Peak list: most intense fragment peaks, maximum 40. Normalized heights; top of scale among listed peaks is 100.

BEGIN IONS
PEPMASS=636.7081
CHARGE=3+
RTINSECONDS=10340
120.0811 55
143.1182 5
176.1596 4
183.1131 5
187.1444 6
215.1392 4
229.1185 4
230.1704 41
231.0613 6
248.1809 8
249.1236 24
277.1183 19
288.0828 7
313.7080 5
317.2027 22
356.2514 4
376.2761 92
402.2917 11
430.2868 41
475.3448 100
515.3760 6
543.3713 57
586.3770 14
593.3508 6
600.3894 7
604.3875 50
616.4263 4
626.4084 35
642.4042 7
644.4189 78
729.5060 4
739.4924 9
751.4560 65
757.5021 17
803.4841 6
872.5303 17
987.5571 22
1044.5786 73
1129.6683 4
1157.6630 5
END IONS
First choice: (+229.16)-SILTIDDGIFEVK(+229.16) [firm, 99%]
Chemical formula: C82[13C]8H148N16[15N]2O26
Monoisotopic mass: 1907.1021 Da
Error: +0.2 ppm
Peptide ends: one end was not made by the enzyme
Order not fixed by the main ion series: none
Peak identities: 120.0811 (imm. F), 187.1444 (int(LT-CO)), 215.1392 (int(LT)), 229.1185 (int(ID)), 230.1704 (cleaved tag), 231.0613 (int(DD)), 249.1236 (int(FE-CO)), 277.1183 (int(FE)), 288.0828 (int(DDG)), 317.2027 (b1), 376.2761 (y1), 402.2917 (a2), 430.2868 (b2), 475.3448 (y2), 515.3760 (a3), 543.3713 (b3), 586.3770 (y3-H2O), 604.3875 (y3), 616.4263 (a4), 626.4084 (b4-H2O), 644.4189 (b4), 729.5060 (a5), 739.4924 (b5-H2O), 751.4560 (y4), 757.5021 (b5), 872.5303 (b6), 987.5571 (b7), 1044.5786 (b8), 1129.6683 (a9), 1157.6630 (b9)

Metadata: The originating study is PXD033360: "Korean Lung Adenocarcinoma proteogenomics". The analysed material came from Homo sapiens. Recorded for this sample: material: lung tissue; clinical group: never-smoker lung adenocarcinoma without EGFR or ALK alteration; extract: tryptic peptides, high-pH reversed-phase fraction, global proteome; fraction: 2. Enzyme used for proteolysis: trypsin. The spectra come from Q Exactive, and fragmentation was by HCD.